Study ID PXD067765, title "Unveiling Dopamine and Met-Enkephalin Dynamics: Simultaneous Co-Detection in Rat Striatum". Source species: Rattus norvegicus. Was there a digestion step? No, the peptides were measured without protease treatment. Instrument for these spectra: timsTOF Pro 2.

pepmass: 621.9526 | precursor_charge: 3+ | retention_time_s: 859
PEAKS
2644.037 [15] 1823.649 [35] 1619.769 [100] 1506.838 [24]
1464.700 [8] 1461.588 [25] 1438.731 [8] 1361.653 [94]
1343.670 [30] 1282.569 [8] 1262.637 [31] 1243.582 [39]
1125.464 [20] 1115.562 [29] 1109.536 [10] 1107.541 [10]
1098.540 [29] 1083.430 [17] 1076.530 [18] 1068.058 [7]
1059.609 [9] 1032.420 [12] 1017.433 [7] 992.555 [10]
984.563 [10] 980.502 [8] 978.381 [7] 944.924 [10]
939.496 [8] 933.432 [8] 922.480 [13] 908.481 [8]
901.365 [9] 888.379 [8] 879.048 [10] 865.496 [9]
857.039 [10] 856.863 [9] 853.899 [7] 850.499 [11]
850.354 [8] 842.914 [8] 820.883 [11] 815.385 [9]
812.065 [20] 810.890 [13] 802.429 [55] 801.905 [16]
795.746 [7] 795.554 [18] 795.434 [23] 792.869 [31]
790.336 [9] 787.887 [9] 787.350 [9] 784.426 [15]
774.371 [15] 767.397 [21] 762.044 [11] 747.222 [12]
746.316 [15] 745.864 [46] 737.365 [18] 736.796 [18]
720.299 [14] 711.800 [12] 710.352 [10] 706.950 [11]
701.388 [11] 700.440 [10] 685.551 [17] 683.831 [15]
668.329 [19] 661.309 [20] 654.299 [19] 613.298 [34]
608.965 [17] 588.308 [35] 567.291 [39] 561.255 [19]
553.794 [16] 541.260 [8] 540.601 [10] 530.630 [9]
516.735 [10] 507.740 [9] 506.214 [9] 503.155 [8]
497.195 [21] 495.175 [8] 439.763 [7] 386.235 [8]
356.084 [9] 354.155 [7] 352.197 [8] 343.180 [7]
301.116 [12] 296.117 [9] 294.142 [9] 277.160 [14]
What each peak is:
588.308	y5
701.388	y6
802.429	y7
939.496	y8
567.291	y10^2+
745.864	y13^2+
1619.769	y14
503.155	b4
720.299	b12^2+
784.426	y7-H2O
1115.562	y10-H2O
1343.670	y12-H2O
352.197	int HTI
First choice: DEEEVEGHHTIYIGVH
ID confidence: confident
Modifications: none | Formula: C81H118N22O29 | Calculated mass: 1862.8435 Da | Mass error: -4.0 ppm | Backbone bonds with an ion: 9 of 15 | Measured neutral mass: 1862.836 Da | Order taken from the database: D1-E2, V5-E6, G7-H8, I13-H16